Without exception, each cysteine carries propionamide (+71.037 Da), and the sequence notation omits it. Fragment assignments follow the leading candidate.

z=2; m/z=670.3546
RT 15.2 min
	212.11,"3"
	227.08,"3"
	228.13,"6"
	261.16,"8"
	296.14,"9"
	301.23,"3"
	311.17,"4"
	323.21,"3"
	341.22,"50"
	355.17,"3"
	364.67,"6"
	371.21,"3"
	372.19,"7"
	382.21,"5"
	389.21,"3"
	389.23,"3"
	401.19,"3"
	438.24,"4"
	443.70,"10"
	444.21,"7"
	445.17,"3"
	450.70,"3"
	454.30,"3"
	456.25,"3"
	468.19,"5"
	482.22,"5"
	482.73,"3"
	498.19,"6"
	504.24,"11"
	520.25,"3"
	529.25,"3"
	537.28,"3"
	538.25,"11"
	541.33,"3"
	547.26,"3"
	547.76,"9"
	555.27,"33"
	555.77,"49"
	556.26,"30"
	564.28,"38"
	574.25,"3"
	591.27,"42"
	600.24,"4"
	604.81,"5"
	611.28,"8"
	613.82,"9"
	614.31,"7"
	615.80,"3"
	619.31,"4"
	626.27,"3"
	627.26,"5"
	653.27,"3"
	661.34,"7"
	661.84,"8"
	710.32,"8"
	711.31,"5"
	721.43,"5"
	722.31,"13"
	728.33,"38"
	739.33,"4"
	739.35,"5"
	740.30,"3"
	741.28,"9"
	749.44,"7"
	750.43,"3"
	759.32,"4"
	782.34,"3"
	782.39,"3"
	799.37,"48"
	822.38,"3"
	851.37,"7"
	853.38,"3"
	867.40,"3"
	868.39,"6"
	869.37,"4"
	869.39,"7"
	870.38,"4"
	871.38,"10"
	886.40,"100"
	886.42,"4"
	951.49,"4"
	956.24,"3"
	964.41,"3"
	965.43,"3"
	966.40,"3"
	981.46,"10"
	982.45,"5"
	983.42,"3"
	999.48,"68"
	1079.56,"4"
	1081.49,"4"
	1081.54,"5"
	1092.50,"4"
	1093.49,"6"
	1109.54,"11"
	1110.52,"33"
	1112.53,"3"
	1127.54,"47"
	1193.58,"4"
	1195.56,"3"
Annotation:
internal-VQ	228.13
y2	261.16
internal-SAH	296.14
b3-H2O	323.21
b3	341.22
y6^2	364.67
y3-NH3	372.19
y3	389.21
y8^2	443.70
internal-SDQN	445.17
b4	454.30
y4	504.24
b5	541.33
y10-H2O^2	555.27
y10-NH3^2	555.77
y10^2	564.28
y5-NH3	574.25
y5	591.27
y11-H2O^2	604.81
y11^2	613.82
parent-H2O^2	661.34
parent-NH3^2	661.84
y6-H2O	710.32
y6-NH3	711.31
a7	721.43
y6	728.33
b7	749.44
y7-NH3	782.34
y7	799.37
y8-H2O	868.39
y8-NH3	869.37
y8-H2O isotope	869.39
y8-NH3 isotope	870.38
y8	886.40
b9	951.49
y9-H2O	981.46
y9-NH3	982.45
y9	999.48
b10	1079.56
y10-H2O	1109.54
y10-NH3	1110.52
y10	1127.54
b11	1193.58
Candidate: LVQISAHSDQNK
Confidence: firm, 99%
PTMs: none | Elemental formula: C56H94N18O20 | Monoisotopic mass: 1338.6892 Da | Explained intensity: 73% | Taxon: Homo sapiens | Order not fixed by the main ion series: none

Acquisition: The sample comes from Homo sapiens. Pathological Tau was isolated from post-mortem brains of people with different tauopathies (Alzheimer disease, familial AD, chronic traumatic encephalopathy, corticobasal degeneration, Pick's disease, progressive supranuclear palsy, dementia with Lewy bodies) and healthy controls to map disease-specific post-translational modifications. This subset holds data-dependent acquisition runs of sarkosyl-insoluble Tau fractions from Alzheimer disease and chronic traumatic encephalopathy cases. Conditions of this sample: material: cerebral cortex; clinical group: chronic traumatic encephalopathy; extract: sarkosyl-insoluble fraction. The peptides come from proteins digested with trypsin. The instrument was timsTOF Pro.